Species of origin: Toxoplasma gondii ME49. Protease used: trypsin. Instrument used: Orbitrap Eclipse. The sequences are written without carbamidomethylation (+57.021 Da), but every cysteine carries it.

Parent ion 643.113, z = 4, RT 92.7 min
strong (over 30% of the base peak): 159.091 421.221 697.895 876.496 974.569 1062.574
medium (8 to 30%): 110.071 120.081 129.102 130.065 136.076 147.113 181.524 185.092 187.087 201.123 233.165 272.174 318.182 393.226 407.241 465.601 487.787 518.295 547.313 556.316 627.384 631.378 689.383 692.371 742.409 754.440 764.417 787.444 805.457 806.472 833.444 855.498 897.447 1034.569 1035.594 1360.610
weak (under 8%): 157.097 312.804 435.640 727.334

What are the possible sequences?
VAVHPTSLAWLPSVHPFVLAAGTAK (confident, 99%)

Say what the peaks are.
110.071: immonium H
120.081: immonium F
129.102: y1-H2O
147.113: y1
157.097: internal PS-CO
159.091: immonium W
185.092: internal PS
201.123: y2-NH3
407.241: b4
421.221: internal PSVH
465.601: y14^3
487.787: y10^2
518.295: y6
547.313: y11-H2O^2
556.316: y11^2
631.378: y7
689.383: y20^3
692.371: b7
697.895: y14^2
754.440: y15^2
787.444: b8-H2O
805.457: b8
876.496: b9
974.569: y10
1062.574: b10

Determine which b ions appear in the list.
b4, b7, b8, b9 and b10.

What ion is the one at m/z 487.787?
At m/z 487.787: y10^2, corresponding to the last 10 residues (PFVLAAGTAK), charge 2+.